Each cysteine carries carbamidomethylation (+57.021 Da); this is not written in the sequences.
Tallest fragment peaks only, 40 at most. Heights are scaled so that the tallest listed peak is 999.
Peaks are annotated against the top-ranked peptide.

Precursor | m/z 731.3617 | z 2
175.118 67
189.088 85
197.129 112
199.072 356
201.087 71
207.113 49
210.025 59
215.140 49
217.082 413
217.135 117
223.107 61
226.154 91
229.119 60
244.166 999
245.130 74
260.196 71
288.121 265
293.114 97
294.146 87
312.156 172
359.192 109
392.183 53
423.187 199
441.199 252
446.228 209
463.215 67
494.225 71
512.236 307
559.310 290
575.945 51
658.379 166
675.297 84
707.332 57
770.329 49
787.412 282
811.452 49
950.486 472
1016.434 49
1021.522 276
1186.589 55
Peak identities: y2 +PK = 244.166, y3 +D = 359.192, y4 +S = 446.228, y5 +L = 559.310, y6 +V = 658.379, y8 +YE = 950.486, y9 +A = 1021.522, b3 +(-17.03)-QIS = 312.156, b4 +E = 441.199, b5 +A = 512.236, b6 +Y = 675.297, y2-H2O = 226.154, b2-H2O = 207.113, b3-H2O = 294.146, b4-H2O = 423.187, b5-H2O = 494.225, a2 = 197.129, internal SE-CO = 189.088, internal SE-H2O = 199.072, internal EA = 201.087, internal SE = 217.082, internal EV = 229.119, internal SEA = 288.121, internal YE = 293.114, internal YEV = 392.183
Proposed peptide: (-17.03)-QISEAYEVLSDPK
Confidence: 99%
Also possible: none close
Molecular formula: C65H100N14O24; Precursor error: +3.7 ppm; Share of listed intensity explained: 82%; Bonds covered: 9 of 12; Observed mass: 1460.709 Da

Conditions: Experimental condition: organism: Plasmodium falciparum; strain: NF54; extract: streptavidin pull-down of biotinylated proteins; method: nanoLC-MS/MS Orbitrap Exploris 480 DDA positive mode. The digest was prepared with trypsin. Fragmentation used: HCD.